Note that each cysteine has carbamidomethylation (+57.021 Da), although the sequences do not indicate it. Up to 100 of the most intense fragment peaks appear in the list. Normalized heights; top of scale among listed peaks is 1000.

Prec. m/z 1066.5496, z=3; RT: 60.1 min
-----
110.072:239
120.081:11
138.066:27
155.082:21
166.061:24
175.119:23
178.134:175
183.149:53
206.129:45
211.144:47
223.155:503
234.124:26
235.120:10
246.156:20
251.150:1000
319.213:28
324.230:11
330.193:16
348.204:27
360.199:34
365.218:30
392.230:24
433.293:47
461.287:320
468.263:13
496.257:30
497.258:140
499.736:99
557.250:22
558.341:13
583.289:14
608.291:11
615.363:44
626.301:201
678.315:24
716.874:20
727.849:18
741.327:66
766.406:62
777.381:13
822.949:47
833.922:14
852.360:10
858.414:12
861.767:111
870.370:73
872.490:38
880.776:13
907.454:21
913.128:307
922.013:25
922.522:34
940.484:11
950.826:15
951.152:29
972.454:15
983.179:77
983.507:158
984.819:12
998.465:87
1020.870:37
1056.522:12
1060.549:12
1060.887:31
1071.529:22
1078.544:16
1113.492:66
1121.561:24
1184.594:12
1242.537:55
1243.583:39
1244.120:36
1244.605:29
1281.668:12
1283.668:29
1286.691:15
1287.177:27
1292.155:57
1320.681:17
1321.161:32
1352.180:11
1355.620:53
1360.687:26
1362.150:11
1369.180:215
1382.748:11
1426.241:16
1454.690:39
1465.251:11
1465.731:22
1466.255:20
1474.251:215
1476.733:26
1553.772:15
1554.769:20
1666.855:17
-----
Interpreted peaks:
175.119	y1 +R
246.156	y2 +A
360.199	y3 +N
497.258	y4 +H
626.301	y5 +E
741.327	y6 +D
870.370	y7 +E
998.465	y8 +K
499.736	y8²⁺
1113.492	y9 +D
557.250	y9²⁺
1242.537	y10 +E
1355.620	y11 +L
678.315	y11²⁺
1454.690	y12 +V
727.849	y12²⁺
777.381	y13²⁺ +V
1666.855	y14 +L
833.922	y14²⁺
940.484	y16²⁺ +NV
1121.561	y19²⁺ +SFQ
1292.155	y22²⁺ +PPF
1369.180	y24²⁺ +PG
950.826	y25³⁺ +L
1474.251	y26²⁺ +P
1020.870	y27³⁺ +L
251.150	b2 +HL
348.204	b3 +P
461.287	b4 +L
558.341	b5 +P
615.363	b6 +G
716.874	b13²⁺
766.406	b14²⁺ +V
822.949	b15²⁺ +L
872.490	b16²⁺ +V
922.013	b17²⁺ +V
608.291	y5-H2O
852.360	y7-H2O
1465.251	y26-H2O²⁺
1465.731	y26-NH3²⁺
330.193	b3-H2O
223.155	a2
433.293	a4
1060.549	p-H2O³⁺
155.082	PG internal
183.149	LP-CO internal
211.144	LP internal
324.230	LPL internal
365.218	PLPG internal
496.257	PGPPF internal
583.289	PGPPFS internal
110.072	immonium H
120.081	immonium F
922.522	b17²⁺ iso1
951.152	y25³⁺ iso1
1060.887	p-H2O³⁺ iso1
Assignment: HLPLPGPPFSFQNVLVVLEDKEDEHNAR (prob. 0.99)
Formula: C145H221N39O43
Monoisotopic mass: 3196.6305 Da
Precursor error: -1.1 ppm
Intensity explained: 74%
Source protein: KN motif and ankyrin repeat domain-containing protein 4 (KANK4, Q5T7N3)
Measured neutral mass: 3196.627 Da
Residues whose order the peaks leave open: P7-F9, S10-Q12

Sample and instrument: This sample is of Homo sapiens origin. The fragments were produced by HCD.